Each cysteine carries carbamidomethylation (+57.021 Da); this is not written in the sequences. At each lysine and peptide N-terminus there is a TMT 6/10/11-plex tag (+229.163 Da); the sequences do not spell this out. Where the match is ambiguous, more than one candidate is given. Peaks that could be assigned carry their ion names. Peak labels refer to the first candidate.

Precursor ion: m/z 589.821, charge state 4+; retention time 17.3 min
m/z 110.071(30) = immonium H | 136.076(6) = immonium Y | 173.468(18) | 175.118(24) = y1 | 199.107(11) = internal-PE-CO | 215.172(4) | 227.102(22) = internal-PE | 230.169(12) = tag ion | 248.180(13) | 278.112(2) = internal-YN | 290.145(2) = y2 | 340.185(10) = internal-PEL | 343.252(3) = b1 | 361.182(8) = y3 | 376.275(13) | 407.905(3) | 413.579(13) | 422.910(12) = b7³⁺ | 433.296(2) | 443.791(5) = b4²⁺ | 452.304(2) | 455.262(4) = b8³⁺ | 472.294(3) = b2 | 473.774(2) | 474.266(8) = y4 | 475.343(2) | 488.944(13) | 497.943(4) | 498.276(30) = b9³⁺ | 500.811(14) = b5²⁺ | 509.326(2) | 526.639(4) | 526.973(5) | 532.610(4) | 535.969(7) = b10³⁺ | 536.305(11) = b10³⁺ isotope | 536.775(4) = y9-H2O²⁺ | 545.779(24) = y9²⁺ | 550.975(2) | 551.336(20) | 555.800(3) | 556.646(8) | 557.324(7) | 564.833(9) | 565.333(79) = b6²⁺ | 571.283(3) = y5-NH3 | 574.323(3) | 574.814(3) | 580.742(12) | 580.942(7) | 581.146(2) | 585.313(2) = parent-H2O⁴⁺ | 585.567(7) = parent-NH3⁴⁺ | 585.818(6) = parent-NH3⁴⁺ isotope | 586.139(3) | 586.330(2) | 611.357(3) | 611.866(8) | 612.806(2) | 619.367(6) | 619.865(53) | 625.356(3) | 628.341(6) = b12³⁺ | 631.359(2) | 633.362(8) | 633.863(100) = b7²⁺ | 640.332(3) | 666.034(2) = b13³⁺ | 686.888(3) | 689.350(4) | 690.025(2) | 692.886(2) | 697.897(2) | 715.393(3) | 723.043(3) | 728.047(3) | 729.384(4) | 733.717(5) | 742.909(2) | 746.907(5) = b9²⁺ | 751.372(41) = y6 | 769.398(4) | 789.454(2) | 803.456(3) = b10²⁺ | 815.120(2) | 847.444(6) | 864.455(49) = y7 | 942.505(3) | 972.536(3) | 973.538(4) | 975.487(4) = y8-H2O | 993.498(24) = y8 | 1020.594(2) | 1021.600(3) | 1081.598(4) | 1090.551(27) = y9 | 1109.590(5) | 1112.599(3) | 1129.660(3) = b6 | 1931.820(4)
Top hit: LEGKNEHPELYNIADR
Estimated confidence: 99%
PTMs: only the fixed ones
Elemental formula: C98[13C]8H168N26[15N]2O32
Theoretical neutral mass: 2355.2589 Da
Share of listed intensity explained: 63%
Bonds covered: 13 of 15
Protein: Hydrolase-like protein (CTHT_0049390, G0SB94)
Position in protein: 384-399
Order taken from the database: G3-K4, Y11-N12

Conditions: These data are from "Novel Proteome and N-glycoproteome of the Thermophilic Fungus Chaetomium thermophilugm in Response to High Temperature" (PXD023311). The origin of the sample is Thermochaetoides thermophila. Recorded for this sample: strain: CGMCC 3.17990; material: mycelium; medium: CCM medium; time: 3 days growth; temperature: 30, 50 and 55 °C mixed in one TMT set; fraction: 13. Proteins were digested with trypsin. How were the spectra acquired? On Q Exactive Plus, using HCD.